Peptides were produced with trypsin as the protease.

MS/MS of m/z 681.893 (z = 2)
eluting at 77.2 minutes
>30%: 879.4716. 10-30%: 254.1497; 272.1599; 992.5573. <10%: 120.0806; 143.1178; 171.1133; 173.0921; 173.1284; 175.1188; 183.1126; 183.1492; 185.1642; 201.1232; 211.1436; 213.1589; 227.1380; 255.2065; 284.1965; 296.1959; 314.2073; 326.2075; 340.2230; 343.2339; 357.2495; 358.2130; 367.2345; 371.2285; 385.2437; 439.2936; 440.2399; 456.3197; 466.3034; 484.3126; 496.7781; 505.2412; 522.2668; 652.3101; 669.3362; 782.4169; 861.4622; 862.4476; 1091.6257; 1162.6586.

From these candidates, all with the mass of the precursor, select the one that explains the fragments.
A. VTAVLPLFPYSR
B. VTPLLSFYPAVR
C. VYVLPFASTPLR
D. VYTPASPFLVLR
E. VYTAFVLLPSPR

A, peptide VTAVLPLFPYSR. Matched b and y ions stand at 14 for A, 3 for B, 1 for C, 1 for D and 2 for E.

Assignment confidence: 99%
Peak labels: 175.12 [y1], 522.27 [y4], 669.34 [y5], 782.42 [y6], 879.47 [y7], 440.24 [y7^2+], 992.56 [y8], 496.78 [y8^2+], 1091.63 [y9], 1162.66 [y10], 201.12 [b2], 272.16 [b3], 371.23 [b4], 484.31 [b5], 505.24 [y4-17], 652.31 [y5-17], 861.46 [y7-18], 862.45 [y7-17], 183.11 [b2-18], 254.15 [b3-18], 466.30 [b5-18], 173.13 [a2], 343.23 [a4], 456.32 [a5], 143.12 [internal AV-28], 171.11 [internal AV], 173.09 [internal TA], 183.15 [internal LP-28], 185.16 [internal VL-28], 211.14 [internal LP], 213.16 [internal VL], 284.20 [internal AVL], 358.21 [internal PLF], 385.24 [internal TAVL], 120.08 [Imm-F]